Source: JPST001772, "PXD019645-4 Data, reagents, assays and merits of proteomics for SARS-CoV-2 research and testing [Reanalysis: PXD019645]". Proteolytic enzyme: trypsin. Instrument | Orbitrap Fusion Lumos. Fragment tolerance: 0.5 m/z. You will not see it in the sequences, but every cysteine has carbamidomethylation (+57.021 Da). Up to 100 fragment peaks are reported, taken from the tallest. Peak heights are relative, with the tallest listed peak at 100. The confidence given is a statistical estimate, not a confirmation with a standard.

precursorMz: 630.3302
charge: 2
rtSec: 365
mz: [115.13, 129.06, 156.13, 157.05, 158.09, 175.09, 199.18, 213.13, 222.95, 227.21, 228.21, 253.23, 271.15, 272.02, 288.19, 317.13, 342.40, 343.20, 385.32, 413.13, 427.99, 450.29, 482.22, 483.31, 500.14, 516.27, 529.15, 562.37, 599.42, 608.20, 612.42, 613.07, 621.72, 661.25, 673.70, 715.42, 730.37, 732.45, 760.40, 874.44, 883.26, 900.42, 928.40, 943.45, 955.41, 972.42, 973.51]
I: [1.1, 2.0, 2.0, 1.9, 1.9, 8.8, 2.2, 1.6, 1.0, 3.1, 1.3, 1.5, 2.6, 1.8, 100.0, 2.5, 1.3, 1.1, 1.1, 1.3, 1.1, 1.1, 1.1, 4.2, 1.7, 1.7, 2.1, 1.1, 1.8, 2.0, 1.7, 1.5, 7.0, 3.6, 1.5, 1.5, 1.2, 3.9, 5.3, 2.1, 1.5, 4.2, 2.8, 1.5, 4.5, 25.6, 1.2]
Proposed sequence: RCGVTSVPDIR (secure, 99%)
Mods: only the fixed ones | Molecular formula: C51H90N18O17S | Theoretical neutral mass: 1258.6452 Da | Mass error: +0.5 ppm | Measured neutral mass: 1258.646 Da | Residues whose order the peaks leave open: R1-C2, G3-S6, P8-D9
What each peak is: 129.06 a1; 175.09 y1; 271.15 y2-NH3; 288.19 y2; 317.13 b2; 483.31 y4-NH3; 661.25 b6; 732.45 a7; 760.40 b7; 955.41 b9-NH3; 972.42 b9; 973.51 b9 13C